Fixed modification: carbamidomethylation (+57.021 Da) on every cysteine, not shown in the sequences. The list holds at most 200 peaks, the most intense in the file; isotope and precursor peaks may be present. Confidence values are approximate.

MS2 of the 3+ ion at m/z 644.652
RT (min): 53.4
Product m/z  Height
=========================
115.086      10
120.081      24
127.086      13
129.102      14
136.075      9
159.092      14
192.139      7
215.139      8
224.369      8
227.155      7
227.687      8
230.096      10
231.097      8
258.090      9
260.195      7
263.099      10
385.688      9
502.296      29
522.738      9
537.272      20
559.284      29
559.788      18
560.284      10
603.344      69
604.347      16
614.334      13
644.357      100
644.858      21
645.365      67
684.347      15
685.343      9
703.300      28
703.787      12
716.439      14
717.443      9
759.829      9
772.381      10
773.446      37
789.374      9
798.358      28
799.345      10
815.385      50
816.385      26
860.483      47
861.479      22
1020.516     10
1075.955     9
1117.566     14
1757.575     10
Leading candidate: K(+43.01)DIHFMPCSGLTGANIK
Confidence: likely, 80%
Peak identities: 260.20 is y2; 502.30 is y5; 603.34 is y6; 716.44 is y7; 773.45 is y8; 860.48 is y9; 1020.52 is y10; 1117.57 is y11; 559.28 is y11^2+; 537.27 is b4; 684.35 is b5; 815.39 is b6; 129.10 is y1-H2O; 798.36 is b6-NH3; 215.14 is int. LT; 230.10 is int. PC-CO; 258.09 is int. PC; 120.08 is immonium F; 559.79 is y11^2+ isotope; 560.28 is y11^2+ 2nd isotope; 604.35 is y6 isotope; 717.44 is y7 isotope; 816.39 is b6 isotope

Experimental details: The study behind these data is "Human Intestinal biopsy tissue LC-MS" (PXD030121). Sampled organism(s): Homo sapiens. Protein digestion was performed with trypsin. Measured on Orbitrap Exploris 480 (HCD).